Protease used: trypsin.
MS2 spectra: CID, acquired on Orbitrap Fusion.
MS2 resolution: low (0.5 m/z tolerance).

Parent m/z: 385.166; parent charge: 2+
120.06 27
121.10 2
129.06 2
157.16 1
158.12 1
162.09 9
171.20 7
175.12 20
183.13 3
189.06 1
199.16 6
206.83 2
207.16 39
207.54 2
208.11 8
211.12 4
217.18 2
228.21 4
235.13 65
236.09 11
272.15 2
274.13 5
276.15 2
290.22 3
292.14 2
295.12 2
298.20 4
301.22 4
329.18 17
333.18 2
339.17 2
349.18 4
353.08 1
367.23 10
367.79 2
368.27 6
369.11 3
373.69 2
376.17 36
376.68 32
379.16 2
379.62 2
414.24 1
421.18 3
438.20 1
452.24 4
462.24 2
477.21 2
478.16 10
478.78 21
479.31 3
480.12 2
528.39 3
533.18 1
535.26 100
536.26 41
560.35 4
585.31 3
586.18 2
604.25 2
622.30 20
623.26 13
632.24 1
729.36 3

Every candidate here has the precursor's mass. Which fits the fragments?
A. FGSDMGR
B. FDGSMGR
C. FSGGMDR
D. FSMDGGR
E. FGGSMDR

The answer is FSGGMDR, option C. Matched ions (b and y): 4 for A, 2 for B, 10 for C, 4 for D and 6 for E.

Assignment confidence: 0.99
Fragment matches:
y1	175.12
y2	290.22
y3	421.18
y4	478.16
y5	535.26
y6	622.30
b2	235.13
b4	349.18
b3-H2O	274.13
a2	207.16
a5	452.24
precursor-H2O 2+	376.17
y5 M+1	536.26